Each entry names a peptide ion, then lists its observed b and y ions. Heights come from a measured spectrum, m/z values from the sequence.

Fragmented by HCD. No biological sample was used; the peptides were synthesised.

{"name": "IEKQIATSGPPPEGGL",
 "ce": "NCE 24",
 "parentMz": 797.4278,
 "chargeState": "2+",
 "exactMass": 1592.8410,
 "mz": [132.102,189.123,243.134,246.145,371.229,375.187,464.759,472.240,499.287,513.285,561.811,569.293,610.338,612.372,666.346,674.859,676.364,683.409,703.370,723.367,731.880,740.886,784.456,810.399,871.488,911.447,928.510,982.484,1025.563,1095.568,1122.615,1223.627,1348.711,1351.722,1405.732,1480.764],
 "ab": [4,3,11,6,10,1,1,36,29,2,7,55,3,61,100,16,12,57,12,70,9,6,36,50,20,56,23,53,12,12,10,6,7,7,1,1],
 "ion": ["y1+","y2+","b2+","y3+","b3+","y4+","b9++","y5+","b4+","b10++","b11++","y6+","b12++","b5+","y7+","b13++","y14++","b6+","b14++","y8+","b15++","y15++","b7+","y9+","b8+","y10+","b9+","y11+","b10+","y12+","b11+","y13+","b13+","y14+","b14+","y15+"]}

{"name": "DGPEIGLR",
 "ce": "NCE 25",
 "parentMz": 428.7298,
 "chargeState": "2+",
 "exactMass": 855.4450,
 "mz": [173.056,175.119,270.108,288.203,342.706,345.224,371.216,399.151,458.309,512.235,587.351,684.404],
 "ab": [4,4,3,3,100,55,9,7,36,3,21,13],
 "ion": ["b2+","y1+","b3+","y2+","y6++","y3+","y7++","b4+","y4+","b5+","y5+","y6+"]}

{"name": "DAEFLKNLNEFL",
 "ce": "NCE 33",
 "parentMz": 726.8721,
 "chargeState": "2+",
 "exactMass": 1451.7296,
 "mz": [132.102,187.071,279.170,316.114,409.706,463.182,466.248,522.256,523.269,576.266,587.791,704.361,749.383,818.404,877.478,931.488,990.562,1045.531,1137.630,1174.574],
 "ab": [28,75,100,94,1,38,2,2,4,19,20,3,1,12,12,14,5,10,4,17],
 "ion": ["y1+","b2+","y2+","b3+","b7++","b4+","b8++","y4+","b9++","b5+","b10++","b6+","y6+","b7+","y7+","b8+","y8+","b9+","y9+","b10+"]}